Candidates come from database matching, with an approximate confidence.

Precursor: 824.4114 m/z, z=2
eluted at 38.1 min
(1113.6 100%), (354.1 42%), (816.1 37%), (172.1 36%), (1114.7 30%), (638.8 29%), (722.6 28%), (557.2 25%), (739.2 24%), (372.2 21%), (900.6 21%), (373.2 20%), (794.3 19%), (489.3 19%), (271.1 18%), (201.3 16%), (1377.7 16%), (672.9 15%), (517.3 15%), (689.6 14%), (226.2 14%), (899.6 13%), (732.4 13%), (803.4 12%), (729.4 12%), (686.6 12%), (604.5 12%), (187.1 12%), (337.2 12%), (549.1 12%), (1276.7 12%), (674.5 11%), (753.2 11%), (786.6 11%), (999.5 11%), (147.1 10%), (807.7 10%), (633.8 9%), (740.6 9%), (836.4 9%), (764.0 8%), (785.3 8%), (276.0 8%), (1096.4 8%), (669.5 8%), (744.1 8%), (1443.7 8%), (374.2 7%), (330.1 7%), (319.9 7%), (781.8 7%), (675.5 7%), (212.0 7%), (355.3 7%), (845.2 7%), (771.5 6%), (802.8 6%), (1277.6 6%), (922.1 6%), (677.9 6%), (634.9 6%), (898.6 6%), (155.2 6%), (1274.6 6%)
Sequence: (carb)-QVTYPNAVKDEQGR
Confidence in the match: 75%
Next best: (carb)-QVTYPNVAKDEQGR [10%]
These differ by one swap of neighbours.
Ions assigned (first sequence):
172.1 → b1
271.1 → b2
354.1 → b3-H2O
372.2 → b3
489.3 → y4
517.3 → b4-H2O
557.2 → y10(2+)
638.8 → y11(2+)
689.6 → y12(2+)
729.4 → b6-NH3
732.4 → y6
739.2 → y13(2+)
898.6 → b8-H2O
899.6 → b8-NH3
999.5 → y9-NH3
1113.6 → y10
1114.7 → y10 isotope
1276.7 → y11
1277.6 → y11 isotope
1377.7 → y12

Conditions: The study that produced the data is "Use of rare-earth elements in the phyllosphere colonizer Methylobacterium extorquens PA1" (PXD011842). The sample analysed here came from Methylorubrum extorquens PA1. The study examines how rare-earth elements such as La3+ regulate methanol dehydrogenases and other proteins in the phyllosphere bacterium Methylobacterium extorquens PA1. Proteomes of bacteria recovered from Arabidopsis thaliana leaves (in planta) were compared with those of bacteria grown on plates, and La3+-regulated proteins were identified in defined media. Sample conditions: strain: PA1; material: bacterial cells. Peptides were generated by digestion with trypsin. Instrument: Orbitrap Fusion; fragmentation: HCD. Fragments were measured at unit resolution, so match them within 0.5 m/z.